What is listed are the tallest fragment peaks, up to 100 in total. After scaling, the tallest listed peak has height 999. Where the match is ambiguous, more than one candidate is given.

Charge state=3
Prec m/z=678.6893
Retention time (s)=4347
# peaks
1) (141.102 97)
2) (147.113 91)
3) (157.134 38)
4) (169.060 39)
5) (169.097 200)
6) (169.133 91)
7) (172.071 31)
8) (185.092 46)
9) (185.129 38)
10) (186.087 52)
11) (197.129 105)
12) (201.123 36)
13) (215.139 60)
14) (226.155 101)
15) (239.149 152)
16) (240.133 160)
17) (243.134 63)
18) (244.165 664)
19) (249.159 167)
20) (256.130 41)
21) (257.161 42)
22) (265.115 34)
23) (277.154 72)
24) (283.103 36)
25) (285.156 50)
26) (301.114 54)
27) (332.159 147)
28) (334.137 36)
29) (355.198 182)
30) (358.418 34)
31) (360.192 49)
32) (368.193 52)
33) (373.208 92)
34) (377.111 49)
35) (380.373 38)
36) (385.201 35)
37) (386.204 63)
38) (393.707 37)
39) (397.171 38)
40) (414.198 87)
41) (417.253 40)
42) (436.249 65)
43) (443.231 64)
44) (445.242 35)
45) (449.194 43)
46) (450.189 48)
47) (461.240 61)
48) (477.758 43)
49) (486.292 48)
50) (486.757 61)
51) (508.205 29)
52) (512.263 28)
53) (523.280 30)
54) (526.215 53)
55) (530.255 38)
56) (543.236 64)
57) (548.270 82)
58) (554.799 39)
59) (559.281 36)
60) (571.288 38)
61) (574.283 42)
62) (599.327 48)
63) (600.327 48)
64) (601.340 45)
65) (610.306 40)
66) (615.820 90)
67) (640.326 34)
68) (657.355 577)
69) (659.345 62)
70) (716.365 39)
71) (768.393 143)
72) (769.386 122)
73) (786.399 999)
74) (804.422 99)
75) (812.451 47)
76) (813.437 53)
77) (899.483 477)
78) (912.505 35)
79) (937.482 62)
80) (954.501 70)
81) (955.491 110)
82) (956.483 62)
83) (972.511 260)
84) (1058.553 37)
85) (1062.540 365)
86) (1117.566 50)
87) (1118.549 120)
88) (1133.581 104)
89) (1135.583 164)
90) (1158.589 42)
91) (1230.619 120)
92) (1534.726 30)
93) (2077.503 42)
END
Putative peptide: QKPVYTSPAYIEGNIEPK (prob. 0.99)
Mods: none; Elemental formula: C93H144N22O29; Theoretical neutral mass: 2033.0470 Da; Bond coverage: 13 of 17; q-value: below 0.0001; Protein's organism: Bacillus atrophaeus; Order taken from the database: Q1-K2, P3-T6
Ion assignments: 147.113 (y1), 244.165 (y2), 373.208 (y3), 486.292 (y4), 600.327 (y5), 657.355 (y6), 786.399 (y7), 393.707 (y7²⁺), 899.483 (y8), 1062.540 (y9), 1133.581 (y10), 1230.619 (y11), 615.820 (y11²⁺), 659.345 (y12²⁺), 257.161 (b2), 804.422 (b7), 972.511 (b9), 486.757 (b9²⁺), 1135.583 (b10), 226.155 (y2-H2O), 355.198 (y3-H2O), 640.326 (y6-NH3), 768.393 (y7-H2O), 239.149 (b2-H2O), 240.133 (b2-NH3), 169.097 (b3-NH3²⁺), 436.249 (b4-NH3), 599.327 (b5-NH3), 954.501 (b9-H2O), 955.491 (b9-NH3), 477.758 (b9-H2O²⁺), 1117.566 (b10-H2O), 1118.549 (b10-NH3), 559.281 (b10-H2O²⁺), 169.133 (int(PV-CO)), 172.071 (int(GN)), 185.092 (int(SP)), 197.129 (int(PV)), 215.139 (int(IE-CO)), 243.134 (int(IE)), 249.159 (int(YI-CO)), 256.130 (int(SPA)), 265.115 (int(YT)), 277.154 (int(YI)), 283.103 (int(EGN-H2O)), 285.156 (int(GNI)), 301.114 (int(EGN)), 332.159 (int(PAY)), 360.192 (int(PVY)), 414.198 (int(IEGN)), 445.242 (int(PAYI)), 461.240 (int(PVYT)), 548.270 (int(PVYTS)), 574.283 (int(PAYIE))

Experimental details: Sample from Bacillus atrophaeus ATCC 9372. Recorded for this sample: strain: ATCC 9372; material: spores; extract: SDS-PAGE single band, trypsin digest. The digest was prepared with trypsin. The measurements were made on Q Exactive HF.